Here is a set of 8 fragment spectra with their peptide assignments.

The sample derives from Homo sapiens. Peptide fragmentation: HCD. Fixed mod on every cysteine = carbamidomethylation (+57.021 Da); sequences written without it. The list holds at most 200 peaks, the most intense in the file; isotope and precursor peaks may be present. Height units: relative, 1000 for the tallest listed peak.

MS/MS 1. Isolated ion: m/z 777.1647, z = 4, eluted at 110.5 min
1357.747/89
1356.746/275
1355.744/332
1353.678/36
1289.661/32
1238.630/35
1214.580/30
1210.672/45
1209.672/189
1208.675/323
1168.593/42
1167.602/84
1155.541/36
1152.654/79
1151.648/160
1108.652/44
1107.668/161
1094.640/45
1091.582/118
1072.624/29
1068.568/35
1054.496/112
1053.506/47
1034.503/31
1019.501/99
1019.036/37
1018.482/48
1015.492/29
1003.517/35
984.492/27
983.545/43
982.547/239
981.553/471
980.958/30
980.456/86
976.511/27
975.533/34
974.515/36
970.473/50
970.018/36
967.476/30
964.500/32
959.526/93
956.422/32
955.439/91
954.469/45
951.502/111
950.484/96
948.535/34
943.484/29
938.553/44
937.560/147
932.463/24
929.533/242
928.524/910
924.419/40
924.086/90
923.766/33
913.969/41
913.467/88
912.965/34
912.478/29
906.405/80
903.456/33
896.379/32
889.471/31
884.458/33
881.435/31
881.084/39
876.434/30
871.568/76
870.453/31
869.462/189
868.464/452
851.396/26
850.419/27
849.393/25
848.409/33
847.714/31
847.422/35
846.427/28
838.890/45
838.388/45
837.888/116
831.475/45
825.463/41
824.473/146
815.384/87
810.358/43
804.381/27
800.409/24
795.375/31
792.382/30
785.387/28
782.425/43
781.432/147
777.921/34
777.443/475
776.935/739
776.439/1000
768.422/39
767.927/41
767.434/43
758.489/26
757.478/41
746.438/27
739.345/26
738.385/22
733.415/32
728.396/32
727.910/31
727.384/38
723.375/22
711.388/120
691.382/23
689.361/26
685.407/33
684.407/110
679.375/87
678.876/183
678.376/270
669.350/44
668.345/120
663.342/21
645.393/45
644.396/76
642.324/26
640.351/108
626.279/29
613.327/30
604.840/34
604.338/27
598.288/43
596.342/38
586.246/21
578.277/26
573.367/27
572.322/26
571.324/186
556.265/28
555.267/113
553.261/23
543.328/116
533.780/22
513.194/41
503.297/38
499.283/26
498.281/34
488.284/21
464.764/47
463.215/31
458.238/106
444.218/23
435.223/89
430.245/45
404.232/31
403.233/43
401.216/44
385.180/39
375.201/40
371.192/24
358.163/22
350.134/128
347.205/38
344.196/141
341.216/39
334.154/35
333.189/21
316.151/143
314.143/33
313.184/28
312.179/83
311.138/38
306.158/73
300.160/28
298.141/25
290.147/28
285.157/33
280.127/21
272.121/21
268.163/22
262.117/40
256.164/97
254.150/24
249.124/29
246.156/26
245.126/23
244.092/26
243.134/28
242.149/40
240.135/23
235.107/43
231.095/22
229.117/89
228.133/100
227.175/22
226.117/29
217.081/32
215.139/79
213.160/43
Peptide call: N[Deamidated]RVPIPWVSGTSASTPVFGGILSLINEHR - probable
Elemental formula: C140H221N39O41 | Precursor error: -3.5 ppm | Intensity explained: 30% | From protein: Tripeptidyl-peptidase 1 (TPP1, O14773)
Fragment annotation: 226.117 -> b4-NH3^2+ | 228.133 -> GGI internal | 262.117 -> FGG internal | 312.179 -> y2 | 313.184 -> y2 iso1 | 341.216 -> LIN internal | 344.196 -> PVF internal | 375.201 -> FGGI internal | 401.216 -> PVFG internal | 458.238 -> PVFGG internal | 555.267 -> y4 | 556.265 -> y4 iso1 | 571.324 -> PVFGGI internal | 572.322 -> PVFGGI internal iso1 | 604.338 -> y17^3+ | 604.840 -> y11^2+ | 668.345 -> y5 | 669.350 -> y5 iso1 | 678.376 -> y12^2+ | 678.876 -> y12^2+ iso1 | 679.375 -> y12^2+ iso2 | 727.384 -> b14^2+ | 727.910 -> y13^2+ | 767.434 -> y14-H2O^2+ | 781.432 -> y6 | 868.464 -> y7 | 869.462 -> y7 iso1 | 912.478 -> y26^3+ | 981.553 -> y8 | 1094.640 -> y9 | 1151.648 -> y10 | 1152.654 -> y10 iso1 | 1208.675 -> y11 | 1209.672 -> y11 iso1 | 1210.672 -> y11 iso2 | 1355.744 -> y12 | 1356.746 -> y12 iso1 | 1357.747 -> y12 iso2

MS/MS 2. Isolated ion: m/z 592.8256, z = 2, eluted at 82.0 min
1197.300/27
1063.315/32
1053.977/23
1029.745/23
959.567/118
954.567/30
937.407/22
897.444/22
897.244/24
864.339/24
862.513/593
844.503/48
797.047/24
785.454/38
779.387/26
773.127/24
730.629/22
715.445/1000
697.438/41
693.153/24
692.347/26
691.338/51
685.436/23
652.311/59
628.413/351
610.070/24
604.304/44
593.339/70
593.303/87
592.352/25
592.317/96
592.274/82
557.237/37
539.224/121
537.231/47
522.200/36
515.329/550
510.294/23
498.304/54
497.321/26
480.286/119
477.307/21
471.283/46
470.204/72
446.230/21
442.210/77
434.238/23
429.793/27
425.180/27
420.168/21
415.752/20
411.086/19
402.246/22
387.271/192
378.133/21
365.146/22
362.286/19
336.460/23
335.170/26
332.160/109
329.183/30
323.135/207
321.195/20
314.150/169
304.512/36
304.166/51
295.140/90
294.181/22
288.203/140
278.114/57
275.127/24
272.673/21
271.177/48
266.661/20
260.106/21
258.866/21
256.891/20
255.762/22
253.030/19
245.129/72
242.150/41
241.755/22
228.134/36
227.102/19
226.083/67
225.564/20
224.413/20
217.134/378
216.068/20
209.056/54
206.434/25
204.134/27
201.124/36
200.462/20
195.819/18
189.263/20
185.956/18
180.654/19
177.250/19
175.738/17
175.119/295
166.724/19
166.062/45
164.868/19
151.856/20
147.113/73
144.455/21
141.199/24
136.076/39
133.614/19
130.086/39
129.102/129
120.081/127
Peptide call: [Gln->pyro-Glu]-QNPFSIQVIR - secure
Elemental formula: C54H85N15O15 | Precursor error: +1.4 ppm | Intensity explained: 69% | From protein: Sucrase-isomaltase, intestinal (SI, P14410)
Fragment annotation: 120.081 -> Imm-F | 175.119 -> y1 | 201.124 -> SI internal | 209.056 -> b2-NH3 | 217.134 -> PF-CO internal | 226.083 -> b2 | 228.134 -> QV internal | 242.150 -> IQ internal | 245.129 -> PF internal | 271.177 -> y2-NH3 | 288.203 -> y2 | 295.140 -> a3 | 314.150 -> PFS-H2O internal | 323.135 -> b3 | 329.183 -> SIQ internal | 332.160 -> PFS internal | 387.271 -> y3 | 442.210 -> a4 | 470.204 -> b4 | 471.283 -> y8-H2O^2+ | 480.286 -> y8^2+ | 497.321 -> y4-H2O | 498.304 -> y4-NH3 | 515.329 -> y4 | 539.224 -> b5-H2O | 557.237 -> b5 | 628.413 -> y5 | 652.311 -> b6-H2O | 697.438 -> y6-H2O | 715.445 -> y6 | 844.503 -> y7-H2O | 862.513 -> y7 | 897.444 -> b8 | 959.567 -> y8

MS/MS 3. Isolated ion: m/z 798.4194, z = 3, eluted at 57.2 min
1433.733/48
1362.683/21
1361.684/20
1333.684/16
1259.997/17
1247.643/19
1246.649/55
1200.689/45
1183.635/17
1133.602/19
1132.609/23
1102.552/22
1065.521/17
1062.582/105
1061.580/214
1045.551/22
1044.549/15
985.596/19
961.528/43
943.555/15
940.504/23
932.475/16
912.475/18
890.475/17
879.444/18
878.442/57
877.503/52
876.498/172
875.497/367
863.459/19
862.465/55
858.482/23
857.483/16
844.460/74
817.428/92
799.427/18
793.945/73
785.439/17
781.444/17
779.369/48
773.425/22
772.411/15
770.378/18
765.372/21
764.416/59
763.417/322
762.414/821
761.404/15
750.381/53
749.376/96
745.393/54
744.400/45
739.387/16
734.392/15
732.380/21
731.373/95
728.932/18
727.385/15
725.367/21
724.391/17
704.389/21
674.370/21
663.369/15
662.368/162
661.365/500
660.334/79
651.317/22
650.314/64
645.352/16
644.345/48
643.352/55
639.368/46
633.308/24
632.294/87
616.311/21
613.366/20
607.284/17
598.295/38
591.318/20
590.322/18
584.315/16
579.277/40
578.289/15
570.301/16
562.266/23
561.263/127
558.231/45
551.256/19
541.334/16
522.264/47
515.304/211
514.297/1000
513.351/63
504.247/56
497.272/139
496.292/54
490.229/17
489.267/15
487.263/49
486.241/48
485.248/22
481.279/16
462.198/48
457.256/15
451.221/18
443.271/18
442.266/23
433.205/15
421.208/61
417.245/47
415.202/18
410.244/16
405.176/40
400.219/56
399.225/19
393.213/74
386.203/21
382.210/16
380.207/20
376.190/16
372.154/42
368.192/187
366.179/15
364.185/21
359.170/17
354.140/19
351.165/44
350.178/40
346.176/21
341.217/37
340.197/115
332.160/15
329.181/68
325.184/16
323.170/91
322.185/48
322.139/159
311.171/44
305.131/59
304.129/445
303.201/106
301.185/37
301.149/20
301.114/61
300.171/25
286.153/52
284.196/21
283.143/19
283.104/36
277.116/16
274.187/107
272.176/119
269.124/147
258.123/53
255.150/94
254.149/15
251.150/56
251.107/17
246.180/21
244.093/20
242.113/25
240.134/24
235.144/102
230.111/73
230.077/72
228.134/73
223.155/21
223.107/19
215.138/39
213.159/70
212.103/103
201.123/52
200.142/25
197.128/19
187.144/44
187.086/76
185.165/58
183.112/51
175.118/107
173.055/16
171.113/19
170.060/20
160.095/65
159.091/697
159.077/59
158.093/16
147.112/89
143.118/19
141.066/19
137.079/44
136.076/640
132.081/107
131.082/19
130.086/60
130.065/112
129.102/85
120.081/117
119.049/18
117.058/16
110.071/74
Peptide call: ASYVTGAVLVADGGAWLTFPNGVK - secure
Elemental formula: C111H169N27O32 | Precursor error: -2.6 ppm | Intensity explained: 72% | From protein: Peroxisomal 2,4-dienoyl-CoA reductase [(3E)-enoyl-CoA-producing] (DECR2, Q9NUI1)
Fragment annotation: 120.081 -> Imm-F | 129.102 -> y1-H2O | 130.086 -> y1-NH3 | 131.082 -> a2 | 136.076 -> Imm-Y | 137.079 -> Imm-Y iso1 | 141.066 -> b2-H2O | 143.118 -> AV-CO internal | 147.112 -> y1 | 159.077 -> b2 | 159.091 -> Imm-W | 160.095 -> Imm-W iso1 | 171.113 -> AV internal | 173.055 -> DG internal | 183.112 -> VT-H2O internal | 185.165 -> VL-CO internal | 187.144 -> LT-CO internal | 197.128 -> LT-H2O internal | 201.123 -> VT internal | 212.103 -> PN internal | 213.159 -> VL internal | 215.138 -> LT internal | 228.134 -> GAV internal | 230.077 -> DGG internal | 230.111 -> TGA internal | 244.093 -> ADG internal | 246.180 -> y2 | 258.123 -> AW internal | 269.124 -> PNG internal | 272.176 -> WL-CO internal | 284.196 -> AVL internal | 300.171 -> WL internal | 301.114 -> ADGG internal | 303.201 -> y3 | 304.129 -> b3-H2O | 305.131 -> b3-H2O iso1 | 322.139 -> b3 | 329.181 -> VTGA internal | 341.217 -> GAVL internal | 346.176 -> TFP internal | 359.170 -> FPN internal | 364.185 -> YVT internal | 368.192 -> PNGV internal | 393.213 -> a4 | 399.225 -> LVAD internal | 400.219 -> y4-NH3 | 417.245 -> y4 | 421.208 -> b4 | 451.221 -> SYVT internal | 497.272 -> y5-NH3 | 504.247 -> b5-H2O | 514.297 -> y5 | 515.304 -> y5 iso1 | 561.263 -> b6-H2O | 562.266 -> b6-H2O iso1 | 579.277 -> b6 | 644.345 -> y6-NH3 | 645.352 -> y6-NH3 iso1 | 650.314 -> b7 | 651.317 -> b7 iso1 | 661.365 -> y6 | 662.368 -> y6 iso1 | 663.369 -> y6 iso2 | 731.373 -> b8-H2O | 732.380 -> b8-H2O iso1 | 744.400 -> y7-H2O | 745.393 -> y7-NH3 | 749.376 -> b8 | 750.381 -> b8 iso1 | 762.414 -> y7 | 763.417 -> y7 iso1 | 764.416 -> y7 iso2 | 844.460 -> b9-H2O | 857.483 -> y8-H2O | 862.465 -> b9 | 875.497 -> y8 | 876.498 -> y8 iso1 | 877.503 -> y8 iso2 | 961.528 -> b10 | 1044.549 -> y9-NH3 | 1061.580 -> y9 | 1062.582 -> y9 iso1 | 1132.609 -> y10 | 1133.602 -> y10 iso1 | 1246.649 -> y12 | 1247.643 -> y12 iso1 | 1361.684 -> y13 | 1362.683 -> y13 iso1

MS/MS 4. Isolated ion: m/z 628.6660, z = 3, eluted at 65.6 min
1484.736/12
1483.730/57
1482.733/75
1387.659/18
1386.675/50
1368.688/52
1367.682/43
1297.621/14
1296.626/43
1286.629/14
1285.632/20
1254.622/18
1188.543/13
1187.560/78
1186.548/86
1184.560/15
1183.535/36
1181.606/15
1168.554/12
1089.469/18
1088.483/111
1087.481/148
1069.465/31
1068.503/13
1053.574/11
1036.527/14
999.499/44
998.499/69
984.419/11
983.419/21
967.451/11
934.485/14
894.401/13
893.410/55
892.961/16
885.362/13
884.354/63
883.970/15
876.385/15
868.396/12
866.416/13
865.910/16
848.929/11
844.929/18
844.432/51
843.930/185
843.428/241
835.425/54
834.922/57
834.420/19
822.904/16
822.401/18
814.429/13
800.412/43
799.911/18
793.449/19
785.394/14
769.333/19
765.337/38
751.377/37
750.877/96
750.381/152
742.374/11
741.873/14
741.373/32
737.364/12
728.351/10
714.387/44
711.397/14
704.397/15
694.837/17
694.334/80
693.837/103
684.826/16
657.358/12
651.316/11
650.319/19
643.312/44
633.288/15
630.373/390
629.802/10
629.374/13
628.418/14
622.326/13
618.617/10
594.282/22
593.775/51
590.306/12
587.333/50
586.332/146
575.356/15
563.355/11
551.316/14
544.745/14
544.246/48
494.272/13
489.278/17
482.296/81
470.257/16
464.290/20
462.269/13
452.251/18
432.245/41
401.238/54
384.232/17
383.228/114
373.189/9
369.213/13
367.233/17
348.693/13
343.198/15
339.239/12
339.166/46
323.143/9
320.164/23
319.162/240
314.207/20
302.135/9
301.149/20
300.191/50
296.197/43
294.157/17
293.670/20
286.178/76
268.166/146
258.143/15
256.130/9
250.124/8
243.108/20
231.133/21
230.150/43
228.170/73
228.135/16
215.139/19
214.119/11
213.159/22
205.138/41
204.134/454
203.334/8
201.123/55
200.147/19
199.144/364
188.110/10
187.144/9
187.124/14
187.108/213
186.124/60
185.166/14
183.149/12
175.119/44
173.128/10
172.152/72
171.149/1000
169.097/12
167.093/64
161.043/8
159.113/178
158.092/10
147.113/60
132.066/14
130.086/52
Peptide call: [Acetyl]-RSVLTDKREKFYDGK - probable
Elemental formula: C83H134N24O26 | Precursor error: -7.4 ppm | Intensity explained: 26% | From protein: Histone-lysine N-methyltransferase 2B (KMT2B, Q9UMN6)
Fragment annotation: 130.086 -> y1-NH3 | 147.113 -> y1 | 186.124 -> y2-H2O | 187.108 -> y2-NH3 | 188.110 -> y2-NH3 iso1 | 204.134 -> y2 | 205.138 -> y2 iso1 | 296.197 -> VLT-H2O internal | 300.191 -> SVL internal | 301.149 -> y3-H2O | 302.135 -> y3-NH3 | 314.207 -> VLT internal | 319.162 -> y3 | 320.164 -> y3 iso1 | 348.693 -> b6-H2O^2+ | 401.238 -> SVLT internal | 714.387 -> b6 | 750.381 -> y12^2+ | 750.877 -> y12^2+ iso1 | 751.377 -> y12^2+ iso2 | 834.922 -> y14-NH3^2+ | 835.425 -> y14-NH3^2+ iso1 | 1285.632 -> y10 | 1286.629 -> y10 iso1 | 1368.688 -> y11-H2O | 1386.675 -> y11 | 1482.733 -> y12-NH3 | 1483.730 -> y12-NH3 iso1 | 1484.736 -> y12-NH3 iso2

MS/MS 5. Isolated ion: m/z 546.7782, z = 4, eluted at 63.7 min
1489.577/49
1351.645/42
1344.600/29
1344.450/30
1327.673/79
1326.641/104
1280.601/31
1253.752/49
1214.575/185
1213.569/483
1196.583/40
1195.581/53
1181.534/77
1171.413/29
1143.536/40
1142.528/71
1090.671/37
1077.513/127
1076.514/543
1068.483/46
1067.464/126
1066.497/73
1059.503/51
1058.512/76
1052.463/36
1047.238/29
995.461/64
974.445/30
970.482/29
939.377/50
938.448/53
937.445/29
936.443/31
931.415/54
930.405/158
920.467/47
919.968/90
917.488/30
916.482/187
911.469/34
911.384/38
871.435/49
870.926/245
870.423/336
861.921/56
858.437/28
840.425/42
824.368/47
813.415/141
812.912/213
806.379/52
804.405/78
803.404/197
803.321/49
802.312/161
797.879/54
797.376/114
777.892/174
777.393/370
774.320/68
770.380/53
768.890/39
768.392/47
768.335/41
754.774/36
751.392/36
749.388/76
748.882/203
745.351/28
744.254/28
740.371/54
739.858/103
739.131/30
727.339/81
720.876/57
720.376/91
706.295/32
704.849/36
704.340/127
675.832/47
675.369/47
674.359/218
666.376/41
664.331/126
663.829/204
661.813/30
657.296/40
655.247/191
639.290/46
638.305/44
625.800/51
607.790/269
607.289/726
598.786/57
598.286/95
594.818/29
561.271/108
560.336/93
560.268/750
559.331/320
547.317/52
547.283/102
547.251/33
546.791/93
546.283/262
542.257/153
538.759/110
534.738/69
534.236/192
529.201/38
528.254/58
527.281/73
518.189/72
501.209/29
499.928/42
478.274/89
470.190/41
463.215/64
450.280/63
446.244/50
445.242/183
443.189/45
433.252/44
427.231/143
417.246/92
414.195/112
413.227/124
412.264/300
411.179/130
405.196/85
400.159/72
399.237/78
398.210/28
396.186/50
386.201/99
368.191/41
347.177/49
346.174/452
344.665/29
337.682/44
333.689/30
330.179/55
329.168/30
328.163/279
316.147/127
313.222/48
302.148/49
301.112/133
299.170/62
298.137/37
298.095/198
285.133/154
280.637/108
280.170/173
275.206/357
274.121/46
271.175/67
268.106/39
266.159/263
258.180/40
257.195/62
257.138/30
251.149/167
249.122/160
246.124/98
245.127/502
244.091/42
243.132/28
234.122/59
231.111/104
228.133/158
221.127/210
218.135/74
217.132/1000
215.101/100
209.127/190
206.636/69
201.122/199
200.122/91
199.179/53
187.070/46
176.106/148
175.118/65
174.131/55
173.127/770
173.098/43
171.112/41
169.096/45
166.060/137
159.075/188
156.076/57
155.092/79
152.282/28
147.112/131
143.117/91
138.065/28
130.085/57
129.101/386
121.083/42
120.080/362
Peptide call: PFTVDAGGLIHCIEDFHKK - secure
Elemental formula: C99H150N26O28S | Precursor error: +0.2 ppm | Intensity explained: 71% | From protein: Lipoma-preferred partner (LPP, Q93052)
Fragment annotation: 120.080 -> Imm-F | 121.083 -> Imm-F iso1 | 129.101 -> y1-H2O | 130.085 -> y1-NH3 | 143.117 -> GL-CO internal | 147.112 -> y1 | 159.075 -> DA-CO internal | 171.112 -> GL internal | 173.127 -> TV-CO internal | 174.131 -> TV-CO internal iso1 | 187.070 -> DA internal | 201.122 -> TV internal | 206.636 -> y3^2+ | 215.101 -> VD internal | 217.132 -> a2 | 218.135 -> a2 iso1 | 221.127 -> FT-CO internal | 228.133 -> GGL internal | 231.111 -> FT-H2O internal | 243.132 -> IE internal | 244.091 -> DAG internal | 245.127 -> b2 | 246.124 -> CI-CO internal | 249.122 -> FT internal | 251.149 -> IH internal | 257.138 -> FH-CO internal | 257.195 -> y2-H2O | 258.180 -> y2-NH3 | 266.159 -> HK internal | 274.121 -> CI internal | 275.206 -> y2 | 280.170 -> y4^2+ | 285.133 -> FH internal | 298.095 -> HC internal | 298.137 -> TVD-H2O internal | 299.170 -> AGGL internal | 301.112 -> DAGG internal | 316.147 -> TVD internal | 328.163 -> b3-H2O | 329.168 -> b3-H2O iso1 | 337.682 -> y5^2+ | 346.174 -> b3 | 347.177 -> b3 iso1 | 400.159 -> DFH internal | 405.196 -> y9^3+ | 411.179 -> IHC internal | 412.264 -> y3 | 413.227 -> FHK internal | 417.246 -> a4 | 427.231 -> b4-H2O | 445.242 -> b4 | 446.244 -> b4 iso1 | 463.215 -> FTVD internal | 518.189 -> CIED internal | 528.254 -> DFHK internal | 529.201 -> EDFH internal | 538.759 -> y8^2+ | 542.257 -> b5-H2O | 559.331 -> y4 | 560.268 -> b5 | 560.336 -> y4 iso1 | 561.271 -> b5 iso1 | 598.286 -> y9-H2O^2+ | 598.786 -> y9-H2O^2+ iso1 | 607.289 -> y9^2+ | 607.790 -> y9^2+ iso1 | 625.800 -> b12-H2O^2+ | 663.829 -> y10^2+ | 664.331 -> y10^2+ iso1 | 674.359 -> y5 | 720.376 -> y11^2+ | 720.876 -> y11^2+ iso1 | 727.339 -> b8-H2O | 740.371 -> y12-NH3^2+ | 745.351 -> b8 | 748.882 -> y12^2+ | 749.388 -> y12^2+ iso1 | 768.392 -> y13-H2O^2+ | 768.890 -> y13-H2O^2+ iso1 | 777.393 -> y13^2+ | 777.892 -> y13^2+ iso1 | 803.404 -> y6 | 804.405 -> y6 iso1 | 812.912 -> y14^2+ | 813.415 -> y14^2+ iso1 | 840.425 -> b9-H2O | 858.437 -> b9 | 870.423 -> y15^2+ | 870.926 -> y15^2+ iso1 | 871.435 -> y15^2+ iso2 | 916.482 -> y7 | 917.488 -> y7 iso1 | 970.482 -> y17^2+ | 1076.514 -> y8 | 1077.513 -> y8 iso1 | 1213.569 -> y9 | 1214.575 -> y9 iso1

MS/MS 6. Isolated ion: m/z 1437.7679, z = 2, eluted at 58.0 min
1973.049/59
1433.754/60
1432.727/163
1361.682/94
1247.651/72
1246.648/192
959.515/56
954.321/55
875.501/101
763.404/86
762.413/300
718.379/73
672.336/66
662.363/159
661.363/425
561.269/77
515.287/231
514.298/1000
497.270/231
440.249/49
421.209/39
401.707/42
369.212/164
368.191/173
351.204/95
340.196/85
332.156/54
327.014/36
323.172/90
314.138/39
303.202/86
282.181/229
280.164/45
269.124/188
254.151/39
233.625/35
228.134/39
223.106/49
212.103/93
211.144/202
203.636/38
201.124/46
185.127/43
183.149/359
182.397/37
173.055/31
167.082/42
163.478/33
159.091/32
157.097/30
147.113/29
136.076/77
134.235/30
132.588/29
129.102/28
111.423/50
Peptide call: LASPLASYVTGAVLVADGGAWLTFPNGVK - probable
Elemental formula: C134H208N32O38 | Precursor error: -4.0 ppm | Intensity explained: 76% | From protein: Peroxisomal 2,4-dienoyl-CoA reductase [(3E)-enoyl-CoA-producing] (DECR2, Q9NUI1)
Fragment annotation: 129.102 -> y1-H2O | 136.076 -> Imm-Y | 147.113 -> y1 | 157.097 -> GV internal | 159.091 -> Imm-W | 173.055 -> DG internal | 183.149 -> PL-CO internal | 185.127 -> b2 | 201.124 -> VT internal | 211.144 -> PL internal | 212.103 -> PN internal | 228.134 -> GAV internal | 254.151 -> b3-H2O | 269.124 -> PNG internal | 282.181 -> PLA internal | 303.202 -> y3 | 351.204 -> b4-H2O | 368.191 -> PNGV internal | 369.212 -> b4 | 421.209 -> ASYV internal | 497.270 -> y5-NH3 | 514.298 -> y5 | 661.363 -> y6 | 662.363 -> y6 iso1 | 762.413 -> y7 | 875.501 -> y8 | 1246.648 -> y12 | 1247.651 -> y12 iso1 | 1361.682 -> y13 | 1432.727 -> y14 | 1973.049 -> y20

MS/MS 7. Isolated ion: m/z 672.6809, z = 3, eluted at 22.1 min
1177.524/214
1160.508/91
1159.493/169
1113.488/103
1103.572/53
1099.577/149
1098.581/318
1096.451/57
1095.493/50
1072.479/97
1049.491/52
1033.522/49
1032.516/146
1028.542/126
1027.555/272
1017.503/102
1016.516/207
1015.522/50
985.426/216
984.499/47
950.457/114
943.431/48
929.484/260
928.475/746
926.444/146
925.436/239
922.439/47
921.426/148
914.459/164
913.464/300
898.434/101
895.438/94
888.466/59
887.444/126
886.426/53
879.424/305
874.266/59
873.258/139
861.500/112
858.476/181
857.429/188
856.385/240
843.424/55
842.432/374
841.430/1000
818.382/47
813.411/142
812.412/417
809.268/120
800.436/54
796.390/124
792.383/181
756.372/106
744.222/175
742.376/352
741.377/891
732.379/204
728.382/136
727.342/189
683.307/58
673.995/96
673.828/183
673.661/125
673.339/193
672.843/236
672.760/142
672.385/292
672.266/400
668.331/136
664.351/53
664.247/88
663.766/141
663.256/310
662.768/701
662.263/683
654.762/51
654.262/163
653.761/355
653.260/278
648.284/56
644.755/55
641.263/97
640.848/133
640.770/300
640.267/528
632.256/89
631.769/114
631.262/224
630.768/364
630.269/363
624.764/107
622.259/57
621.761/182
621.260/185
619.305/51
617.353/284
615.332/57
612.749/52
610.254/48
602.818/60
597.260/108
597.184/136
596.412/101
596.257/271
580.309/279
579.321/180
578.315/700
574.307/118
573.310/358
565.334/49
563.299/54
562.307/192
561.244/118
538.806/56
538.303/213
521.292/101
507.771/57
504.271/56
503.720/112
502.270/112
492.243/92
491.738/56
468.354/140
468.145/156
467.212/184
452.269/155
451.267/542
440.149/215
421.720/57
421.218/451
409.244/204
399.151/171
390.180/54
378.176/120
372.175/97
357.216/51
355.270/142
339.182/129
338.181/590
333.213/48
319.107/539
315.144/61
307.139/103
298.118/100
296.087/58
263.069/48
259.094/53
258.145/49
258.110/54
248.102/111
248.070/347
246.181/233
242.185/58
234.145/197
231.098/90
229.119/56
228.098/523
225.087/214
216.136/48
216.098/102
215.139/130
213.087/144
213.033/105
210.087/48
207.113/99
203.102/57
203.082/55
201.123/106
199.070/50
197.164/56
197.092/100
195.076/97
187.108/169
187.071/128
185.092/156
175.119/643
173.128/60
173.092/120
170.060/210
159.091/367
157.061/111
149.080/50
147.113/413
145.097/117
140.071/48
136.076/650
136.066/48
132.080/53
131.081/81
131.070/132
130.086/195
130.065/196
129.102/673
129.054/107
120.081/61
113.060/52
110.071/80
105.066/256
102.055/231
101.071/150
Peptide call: KLLLQM[Oxidation]DSSATAYGSTVSK - secure
Elemental formula: C86H146N22O31S | Precursor error: -1.8 ppm | Intensity explained: 22% | From protein: Apolipoprotein B-100 (APOB, P04114)
Fragment annotation: 101.071 -> Imm-Q | 129.102 -> y1-H2O | 130.086 -> y1-NH3 | 136.076 -> Imm-Y | 147.113 -> y1 | 216.136 -> y2-H2O | 234.145 -> y2 | 242.185 -> b2 | 333.213 -> y3 | 355.270 -> b3 | 468.354 -> b4 | 502.270 -> LLQM[Oxidation] internal | 504.271 -> y5-NH3 | 507.771 -> b9-H2O^2+ | 521.292 -> y5 | 578.315 -> y6 | 579.321 -> y6 iso1 | 596.412 -> b5 | 602.818 -> b11^2+ | 741.377 -> y7 | 742.376 -> y7 iso1 | 812.412 -> y8 | 813.411 -> y8 iso1 | 858.476 -> b7 | 879.424 -> y17-NH3^2+ | 913.464 -> y9 | 928.475 -> b8-NH3 | 929.484 -> b8-NH3 iso1 | 984.499 -> y10 | 1103.572 -> b10

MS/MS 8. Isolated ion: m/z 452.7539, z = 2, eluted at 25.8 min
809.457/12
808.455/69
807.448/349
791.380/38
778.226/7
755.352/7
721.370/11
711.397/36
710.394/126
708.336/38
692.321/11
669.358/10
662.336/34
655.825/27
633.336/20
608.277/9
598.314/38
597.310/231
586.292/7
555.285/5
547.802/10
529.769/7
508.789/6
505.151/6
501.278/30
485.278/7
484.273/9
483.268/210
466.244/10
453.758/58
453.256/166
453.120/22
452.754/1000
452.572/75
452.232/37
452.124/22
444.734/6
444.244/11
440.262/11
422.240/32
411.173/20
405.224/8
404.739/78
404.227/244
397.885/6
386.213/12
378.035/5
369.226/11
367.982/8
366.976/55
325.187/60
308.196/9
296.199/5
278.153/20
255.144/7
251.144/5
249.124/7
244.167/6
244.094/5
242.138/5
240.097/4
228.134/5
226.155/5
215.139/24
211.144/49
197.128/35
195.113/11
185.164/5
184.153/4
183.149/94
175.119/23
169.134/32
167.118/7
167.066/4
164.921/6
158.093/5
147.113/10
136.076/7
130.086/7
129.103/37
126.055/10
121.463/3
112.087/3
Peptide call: PPINPGGPR - secure
Elemental formula: C40H65N13O11 | Precursor error: +0.7 ppm | Intensity explained: 78% | From protein: Protein CBFA2T2 (CBFA2T2, O43439)
Fragment annotation: 112.087 -> Imm-R-NH3 | 158.093 -> y1-NH3 | 167.118 -> a2 | 175.119 -> y1 | 183.149 -> PI-CO internal | 184.153 -> PI-CO internal iso1 | 195.113 -> b2 | 211.144 -> PI internal | 228.134 -> IN internal | 242.138 -> y5^2+ | 255.144 -> y2-NH3 | 308.196 -> b3 | 325.187 -> PIN internal | 386.213 -> y4 | 404.227 -> y8^2+ | 422.240 -> b4 | 444.244 -> precursor-NH3^2+ | 452.754 -> precursor^2+ | 453.256 -> precursor^2+ iso1 | 453.758 -> precursor^2+ iso2 | 466.244 -> y5-NH3 | 483.268 -> y5 | 484.273 -> y5 iso1 | 501.278 -> b5-H2O | 597.310 -> y6 | 598.314 -> y6 iso1 | 633.336 -> b7 | 710.394 -> y7 | 711.397 -> y7 iso1 | 807.448 -> y8 | 808.455 -> y8 iso1 | 809.457 -> y8 iso2